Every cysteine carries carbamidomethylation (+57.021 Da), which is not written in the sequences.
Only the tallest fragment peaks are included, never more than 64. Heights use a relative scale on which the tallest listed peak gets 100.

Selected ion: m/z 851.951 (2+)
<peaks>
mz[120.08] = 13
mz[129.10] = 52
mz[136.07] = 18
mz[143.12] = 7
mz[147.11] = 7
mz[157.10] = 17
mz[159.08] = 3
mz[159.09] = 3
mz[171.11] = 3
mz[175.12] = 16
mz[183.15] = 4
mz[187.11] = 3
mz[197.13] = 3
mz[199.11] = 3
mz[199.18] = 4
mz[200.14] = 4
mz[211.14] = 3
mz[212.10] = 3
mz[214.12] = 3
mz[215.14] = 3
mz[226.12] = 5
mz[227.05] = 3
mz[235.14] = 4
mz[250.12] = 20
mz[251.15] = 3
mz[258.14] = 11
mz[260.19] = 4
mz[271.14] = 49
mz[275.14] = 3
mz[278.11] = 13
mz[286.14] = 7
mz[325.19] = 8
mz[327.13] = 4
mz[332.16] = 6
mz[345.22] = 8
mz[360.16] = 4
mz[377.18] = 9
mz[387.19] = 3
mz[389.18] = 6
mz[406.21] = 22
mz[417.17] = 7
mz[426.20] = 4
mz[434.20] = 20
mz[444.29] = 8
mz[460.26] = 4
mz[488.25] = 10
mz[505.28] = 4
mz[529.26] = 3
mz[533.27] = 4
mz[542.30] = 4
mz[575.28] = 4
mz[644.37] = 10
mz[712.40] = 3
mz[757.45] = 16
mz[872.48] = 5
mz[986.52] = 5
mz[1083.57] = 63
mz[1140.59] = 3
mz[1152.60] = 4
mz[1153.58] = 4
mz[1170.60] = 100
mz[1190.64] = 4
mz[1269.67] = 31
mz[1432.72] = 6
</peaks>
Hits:
1. GVNYVSPNDIAEVAVR (90%)
Mods: none | Calculated mass: 1701.8686 Da | Matched intensity: 78% | Bond coverage: 12 of 15 | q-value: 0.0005 | Protein match: NAD(P)-binding domain-containing protein (PTTT1_LOCUS40423, A0A8J9SFD2) | Species: Phaeodactylum tricornutum | Order not shown by the fragments: G1-V2, A11-E12, A14-V15
Labelled peaks: y1 = 175.12, y3 = 345.22, y4 = 444.29, y6 = 644.37, y7 = 757.45, y8 = 872.48, y9 = 986.52, y10 = 1083.57, y10++ = 542.30, y11 = 1170.60, y12 = 1269.67, y13 = 1432.72, b2 = 157.10, b3 = 271.14, b4 = 434.20, b5 = 533.27, y11-H2O = 1152.60, y11-NH3 = 1153.58, b4-NH3 = 417.17, a2 = 129.10, a4 = 406.21, a5 = 505.28, internal-VA-CO = 143.12, internal-VA = 171.11, internal-VS = 187.11, internal-PN = 212.10, internal-VN = 214.12, internal-NY-CO = 250.12, internal-NY = 278.11, internal-PND = 327.13, internal-VNY = 377.18, immonium Y = 136.07

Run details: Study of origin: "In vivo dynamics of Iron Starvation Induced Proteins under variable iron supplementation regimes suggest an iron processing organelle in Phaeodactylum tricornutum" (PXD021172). The sample comes from Phaeodactylum tricornutum. Sample conditions: material: cells. Protein cleavage by trypsin. Analysis was carried out on Q Exactive Plus.